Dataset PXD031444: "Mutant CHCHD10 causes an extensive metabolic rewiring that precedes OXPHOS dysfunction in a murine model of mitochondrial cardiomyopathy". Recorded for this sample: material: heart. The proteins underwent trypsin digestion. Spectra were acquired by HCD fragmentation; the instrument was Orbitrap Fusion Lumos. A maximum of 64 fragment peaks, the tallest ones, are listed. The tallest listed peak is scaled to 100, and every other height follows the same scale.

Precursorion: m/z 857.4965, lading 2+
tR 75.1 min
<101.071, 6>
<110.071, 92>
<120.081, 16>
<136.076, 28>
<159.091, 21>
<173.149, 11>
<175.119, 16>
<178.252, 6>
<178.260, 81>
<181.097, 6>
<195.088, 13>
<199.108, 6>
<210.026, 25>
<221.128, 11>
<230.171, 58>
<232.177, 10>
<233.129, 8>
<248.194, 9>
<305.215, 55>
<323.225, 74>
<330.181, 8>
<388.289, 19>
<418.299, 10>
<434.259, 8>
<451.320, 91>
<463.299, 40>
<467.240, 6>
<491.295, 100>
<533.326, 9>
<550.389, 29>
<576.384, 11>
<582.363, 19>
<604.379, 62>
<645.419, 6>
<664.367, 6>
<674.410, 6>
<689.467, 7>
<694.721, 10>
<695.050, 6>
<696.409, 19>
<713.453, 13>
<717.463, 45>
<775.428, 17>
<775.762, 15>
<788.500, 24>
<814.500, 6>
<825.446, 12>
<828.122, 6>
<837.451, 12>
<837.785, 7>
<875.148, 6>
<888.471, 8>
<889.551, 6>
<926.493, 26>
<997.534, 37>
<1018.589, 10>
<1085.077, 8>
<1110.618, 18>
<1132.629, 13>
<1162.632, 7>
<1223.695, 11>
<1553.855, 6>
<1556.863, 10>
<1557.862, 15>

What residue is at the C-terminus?
K, lysine.

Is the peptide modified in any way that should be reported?
Yes, namely a TMTpro tag on the N-terminus and a TMTpro tag on K9.

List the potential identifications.
(tmtpro)-WIIATENMK(tmtpro) - firm, 99%

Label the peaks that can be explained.
imm W 159.091 | tag ion 305.215 | y1 451.320 | a1 463.299 | b1 491.295 | a2 576.384 | y2 582.363 | b2 604.379 | a3 689.467 | y3 696.409 | b3 717.463 | b4 788.500 | y4 825.446 | b5 889.551 | y5 926.493 | y6 997.534 | b6 1018.589 | y7 1110.618 | b7 1132.629 | y8 1223.695

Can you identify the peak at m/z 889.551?
The peak at m/z 889.551 comes from b5, that is, the first 5 residues (WIIAT), charge 1+.

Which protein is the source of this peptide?
Large ribosomal subunit protein uL2m (Mrpl2, Q9D773), residues 151 to 159.